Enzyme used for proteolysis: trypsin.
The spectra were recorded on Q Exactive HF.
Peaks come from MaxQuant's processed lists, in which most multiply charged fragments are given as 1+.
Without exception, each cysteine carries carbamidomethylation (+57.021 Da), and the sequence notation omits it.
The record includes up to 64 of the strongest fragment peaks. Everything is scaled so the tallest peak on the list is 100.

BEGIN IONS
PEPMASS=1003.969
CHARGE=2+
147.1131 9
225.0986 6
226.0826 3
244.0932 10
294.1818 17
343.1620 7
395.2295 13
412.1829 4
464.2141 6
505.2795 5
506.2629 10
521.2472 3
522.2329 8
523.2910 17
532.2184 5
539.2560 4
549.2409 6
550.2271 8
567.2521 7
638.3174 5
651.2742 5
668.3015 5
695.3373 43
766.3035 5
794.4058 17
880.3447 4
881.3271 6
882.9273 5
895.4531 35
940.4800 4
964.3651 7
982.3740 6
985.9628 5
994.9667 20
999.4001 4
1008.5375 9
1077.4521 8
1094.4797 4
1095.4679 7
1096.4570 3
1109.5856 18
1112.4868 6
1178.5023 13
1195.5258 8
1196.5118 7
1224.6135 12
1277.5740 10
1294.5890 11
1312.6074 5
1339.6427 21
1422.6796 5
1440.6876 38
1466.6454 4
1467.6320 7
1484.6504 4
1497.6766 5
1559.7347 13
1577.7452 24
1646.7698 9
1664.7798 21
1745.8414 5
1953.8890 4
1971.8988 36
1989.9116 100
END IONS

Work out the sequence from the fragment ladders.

Precursor (2+) at m/z 1003.969: neutral mass 2005.923 Da.

The y series is read from the C-terminus and starts from water plus a proton (19.018):
y1 147.1131: +128.0953 = K
y2 294.1818: +147.0687 = F
y3 395.2295: +101.0477 = T
y4 523.2910: +128.0615 = Q
y5 638.3174: +115.0264 = D
y6 695.3373: +57.0199 = G
y7 794.4058: +99.0685 = V
y8 895.4531: +101.0473 = T
y9 1008.5375: +113.0844 = L/I
y10 1109.5856: +101.0481 = T
y11 1224.6135: +115.0279 = D
y12 1339.6427: +115.0292 = D
y13 1440.6876: +101.0449 = T
y14 1577.7452: +137.0576 = H
y15 1664.7798: +87.0346 = S
From the last y ion to the whole peptide (MH+): 342.15 = residues left unassigned

With a proton (1.007) as the starting point, the b ladder from the N-terminus reads:
b2 244.0932: +243.0859 = possibly D + Q, or E + N, or G + W
b3 343.1620: +99.0688 = V
b5 567.2521: +224.0901 = possibly H + S
b6 668.3015: +101.0494 = T
b 999.4001: +331.0986 = residues left unassigned
b 1112.4868: +113.0867 = L/I
b 1312.6074: +200.1206 = possibly L/I + S, or T + V
b 1484.6504: +172.0430 = possibly D + G

These singly charged ions give only part of the sequence: (243.0859 Da)VSHTDDTLTVGDQTFK. Mass does not tell L from I, so L stands for either.

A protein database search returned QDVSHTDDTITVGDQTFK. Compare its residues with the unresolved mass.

243.0859: QD, 243.086 by calculation
Whole peptide: calculated 2005.923 Da, measured 2005.923.

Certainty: 99%
Annotated peaks: y6 at 695.34 | y13 at 1440.69 | y8 at 895.45 | y14 at 1577.75 | y12 at 1339.64 | y15 at 1664.78 | prec-H2O++ at 994.97 | y10 at 1109.59 | y7 at 794.41 | y2 at 294.18 | y4 at 523.29 | y3 at 395.23 | y14-H2O at 1559.73 | y11 at 1224.61 | b12-H2O at 1294.59 | b2 at 244.09 | y4-NH3 at 506.26 | y1 at 147.11 | y15-H2O at 1646.77 | y9 at 1008.54 | b5-NH3 at 550.23 | b11-H2O at 1195.53 | b10-NH3 at 1095.47 | b5 at 567.25 | b3 at 343.16 | b14-NH3 at 1467.63 | b11-NH3 at 1196.51 | b8-NH3 at 881.33 | internal SH at 225.10 | b9-NH3 at 982.37 | b10 at 1112.49 | b5-H2O at 549.24 | b6-NH3 at 651.27 | b7-NH3 at 766.30 | y5 at 638.32 | b6 at 668.30 | b12 at 1312.61 | y13-H2O at 1422.68 | y16-H2O at 1745.84 | y4-H2O at 505.28 | b10-H2O at 1094.48 | b14-H2O at 1466.65 | a5 at 539.26 | b4-H2O at 412.18 | b8-H2O at 880.34 | b14 at 1484.65 | b9 at 999.40 | b2-H2O at 226.08